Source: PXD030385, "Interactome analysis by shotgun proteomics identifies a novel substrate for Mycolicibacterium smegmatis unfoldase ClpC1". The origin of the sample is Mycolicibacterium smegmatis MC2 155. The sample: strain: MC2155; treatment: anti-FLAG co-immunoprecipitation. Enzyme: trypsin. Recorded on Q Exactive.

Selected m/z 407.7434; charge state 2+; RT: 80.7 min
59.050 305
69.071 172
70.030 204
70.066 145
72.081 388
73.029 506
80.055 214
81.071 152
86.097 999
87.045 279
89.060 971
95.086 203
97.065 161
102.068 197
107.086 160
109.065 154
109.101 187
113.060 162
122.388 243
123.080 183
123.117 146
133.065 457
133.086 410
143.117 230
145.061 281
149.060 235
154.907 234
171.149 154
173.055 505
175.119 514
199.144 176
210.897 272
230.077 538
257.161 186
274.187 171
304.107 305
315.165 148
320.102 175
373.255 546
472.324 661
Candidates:
1) N(+0.98)GGLVVVR, 0.98
Mods: deamidation on N1
Error: +1.7 ppm
Matched intensity: 39%
Bonds covered: 6 of 7
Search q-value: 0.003
Taxon: Mycolicibacterium smegmatis
Precursor neutral mass: 813.472 Da
Order not shown by the fragments: N1-G2
Ions assigned: y_1 (175.12), y_2 (274.19), y_3 (373.26), y_4 (472.32), b_2 (173.06), b_3 (230.08), y_2-NH3 (257.16), a_2 (145.06), imm. V (72.08), imm. L/I (86.10)